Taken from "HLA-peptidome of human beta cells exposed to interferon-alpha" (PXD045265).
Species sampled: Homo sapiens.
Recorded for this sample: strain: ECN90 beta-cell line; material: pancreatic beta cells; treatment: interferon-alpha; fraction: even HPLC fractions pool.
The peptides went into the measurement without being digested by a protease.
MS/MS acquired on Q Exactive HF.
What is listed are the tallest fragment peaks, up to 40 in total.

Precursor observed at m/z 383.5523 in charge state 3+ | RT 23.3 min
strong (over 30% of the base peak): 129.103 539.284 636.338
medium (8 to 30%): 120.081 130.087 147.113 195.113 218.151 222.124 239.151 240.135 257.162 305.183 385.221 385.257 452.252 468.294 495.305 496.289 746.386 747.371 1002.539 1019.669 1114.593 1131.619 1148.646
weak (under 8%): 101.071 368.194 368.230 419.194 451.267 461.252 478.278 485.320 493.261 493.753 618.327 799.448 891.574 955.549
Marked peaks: 147.113 -> y1+ +K; 218.151 -> y2+ +A; 305.183 -> y3+ +S; 452.252 -> y4+ +F; 539.284 -> y5+ +S; 636.338 -> y6+ +P; 257.162 -> b2+ +KQ; 385.257 -> b3+ +K; 1002.539 -> b9+; 129.103 -> y1-H2O+; 130.087 -> y1-NH3+; 618.327 -> y6-H2O+; 746.386 -> y7-H2O+; 747.371 -> y7-NH3+; 239.151 -> b2-H2O+; 240.135 -> b2-NH3+; 120.081 -> b2-H2O++; 368.230 -> b3-NH3+; 495.305 -> b4-H2O+; 496.289 -> b4-NH3+; 493.261 -> b9-NH3++; 1148.646 -> precursor+; 385.221 -> internal-QKQ; 419.194 -> internal-PSFS; 101.071 -> imm Q
Putative IDs:
1. KQKQPSFSAK	confident
Share of listed intensity explained: 79% | Neutral mass: 1147.635 Da | Stretches of unproven order: K1-Q2